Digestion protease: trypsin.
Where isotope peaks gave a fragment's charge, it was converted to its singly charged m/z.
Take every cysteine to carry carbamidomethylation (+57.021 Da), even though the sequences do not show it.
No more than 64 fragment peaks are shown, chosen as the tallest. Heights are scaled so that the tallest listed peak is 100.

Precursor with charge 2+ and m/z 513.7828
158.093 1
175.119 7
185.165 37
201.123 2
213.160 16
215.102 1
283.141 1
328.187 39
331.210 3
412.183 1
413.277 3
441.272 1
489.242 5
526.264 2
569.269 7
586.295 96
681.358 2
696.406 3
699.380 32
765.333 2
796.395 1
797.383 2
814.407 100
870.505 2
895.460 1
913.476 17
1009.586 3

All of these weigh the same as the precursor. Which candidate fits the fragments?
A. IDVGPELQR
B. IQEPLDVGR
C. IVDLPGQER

Choose C, IVDLPGQER.

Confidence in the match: 0.99
What each peak is:
814.407 → y7
586.295 → y5
328.187 → b3
185.165 → a2
699.380 → y6
913.476 → y8
213.160 → b2
569.269 → y5-NH3
175.119 → y1
489.242 → y4
413.277 → a4
797.383 → y7-NH3
412.183 → int PGQE
283.141 → int PGQ
796.395 → y7-H2O
441.272 → b4
895.460 → y8-H2O
158.093 → y1-NH3
215.102 → int VD